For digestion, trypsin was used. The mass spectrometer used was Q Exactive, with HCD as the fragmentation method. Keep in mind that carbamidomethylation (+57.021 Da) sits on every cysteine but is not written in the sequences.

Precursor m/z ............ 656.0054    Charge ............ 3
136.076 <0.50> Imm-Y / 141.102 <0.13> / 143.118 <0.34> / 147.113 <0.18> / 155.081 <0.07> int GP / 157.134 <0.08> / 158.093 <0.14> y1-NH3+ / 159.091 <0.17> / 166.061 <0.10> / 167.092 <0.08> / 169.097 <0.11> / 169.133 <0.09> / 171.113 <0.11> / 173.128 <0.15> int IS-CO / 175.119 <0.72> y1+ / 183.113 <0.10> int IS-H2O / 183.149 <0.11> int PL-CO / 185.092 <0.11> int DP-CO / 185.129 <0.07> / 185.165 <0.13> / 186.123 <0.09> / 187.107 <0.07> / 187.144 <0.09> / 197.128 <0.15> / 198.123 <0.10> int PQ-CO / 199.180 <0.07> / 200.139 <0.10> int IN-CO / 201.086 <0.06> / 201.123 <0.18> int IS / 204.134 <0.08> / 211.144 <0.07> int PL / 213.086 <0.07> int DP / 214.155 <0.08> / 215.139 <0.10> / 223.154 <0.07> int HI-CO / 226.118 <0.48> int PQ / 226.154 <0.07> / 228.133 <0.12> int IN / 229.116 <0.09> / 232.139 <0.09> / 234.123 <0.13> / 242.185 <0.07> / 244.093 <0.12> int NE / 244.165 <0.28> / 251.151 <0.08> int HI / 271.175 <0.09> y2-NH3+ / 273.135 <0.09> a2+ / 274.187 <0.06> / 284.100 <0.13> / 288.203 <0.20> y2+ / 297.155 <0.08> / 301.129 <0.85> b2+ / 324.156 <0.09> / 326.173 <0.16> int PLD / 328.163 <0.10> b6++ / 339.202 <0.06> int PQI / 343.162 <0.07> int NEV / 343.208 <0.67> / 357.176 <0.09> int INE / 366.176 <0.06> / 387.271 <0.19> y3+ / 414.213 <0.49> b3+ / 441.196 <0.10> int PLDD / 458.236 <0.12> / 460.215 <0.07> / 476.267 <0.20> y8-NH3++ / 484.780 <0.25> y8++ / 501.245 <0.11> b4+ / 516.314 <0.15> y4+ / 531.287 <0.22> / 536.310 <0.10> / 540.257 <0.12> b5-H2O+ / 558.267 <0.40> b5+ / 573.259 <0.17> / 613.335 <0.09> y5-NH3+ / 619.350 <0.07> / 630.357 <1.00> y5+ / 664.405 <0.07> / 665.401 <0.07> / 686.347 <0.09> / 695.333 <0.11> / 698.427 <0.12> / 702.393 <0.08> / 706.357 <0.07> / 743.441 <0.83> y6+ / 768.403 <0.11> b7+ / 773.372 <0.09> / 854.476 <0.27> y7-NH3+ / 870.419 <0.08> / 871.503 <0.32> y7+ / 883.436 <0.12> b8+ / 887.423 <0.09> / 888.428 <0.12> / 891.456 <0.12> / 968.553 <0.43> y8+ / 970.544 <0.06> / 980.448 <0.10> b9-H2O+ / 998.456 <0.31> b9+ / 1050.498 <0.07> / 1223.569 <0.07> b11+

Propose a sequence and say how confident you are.
1. YHISGPLDDPQINEVLR, confident, 99%

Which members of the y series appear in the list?
y1, y2, y3, y4, y5, y6, y7 and y8.

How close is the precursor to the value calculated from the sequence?
The calculated m/z equals 656.0058; accordingly, the error equals -0.6 ppm.